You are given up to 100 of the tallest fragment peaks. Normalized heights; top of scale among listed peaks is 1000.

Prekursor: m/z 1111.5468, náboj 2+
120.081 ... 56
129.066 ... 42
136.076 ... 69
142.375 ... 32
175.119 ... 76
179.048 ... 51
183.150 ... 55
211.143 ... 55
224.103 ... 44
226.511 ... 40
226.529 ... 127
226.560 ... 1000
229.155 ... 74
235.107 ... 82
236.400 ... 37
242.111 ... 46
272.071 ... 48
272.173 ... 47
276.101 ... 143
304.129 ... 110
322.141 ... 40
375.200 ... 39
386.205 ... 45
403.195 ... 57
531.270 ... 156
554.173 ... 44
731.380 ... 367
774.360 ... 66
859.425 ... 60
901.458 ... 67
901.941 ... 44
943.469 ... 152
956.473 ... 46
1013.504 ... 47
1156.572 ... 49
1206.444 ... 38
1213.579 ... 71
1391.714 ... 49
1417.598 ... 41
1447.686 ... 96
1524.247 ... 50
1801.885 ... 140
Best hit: YASVPGSISFGGGVPDPNTFPR, probability 90%
Mods: none
Chemical formula: C101H148N26O31
Calculated mass: 2221.0804 Da
Share of listed intensity explained: 39%
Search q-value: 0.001
From protein: PLP-dependent aminotransferase family protein (CBS1_01045, A0ABX5QUP2)
Stretches of unproven order: Y1-A2, P5-I8, S9-F10, G12-V14, P15-D16, P17-F20
Fragment matches: 731.380 y6 | 943.469 y8 | 1801.885 y18 | 304.129 b3-H2O | 1447.686 y14 | 235.107 b2 | 175.119 y1 | 1213.579 y12 | 136.076 imm Y | 901.458 y18++ | 403.195 b4-H2O | 120.081 imm F | 1156.572 y11 | 272.173 y2 | 242.111 int. PGS | 224.103 int. PGS-H2O | 322.141 b3

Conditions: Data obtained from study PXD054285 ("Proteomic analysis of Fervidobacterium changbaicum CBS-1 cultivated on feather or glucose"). Sampled organism(s): Fervidobacterium changbaicum. Recorded for this sample: strain: CBS-1; genome: CP026721. The peptides come from proteins digested with trypsin. The mass spectrometer was Orbitrap Exploris 480.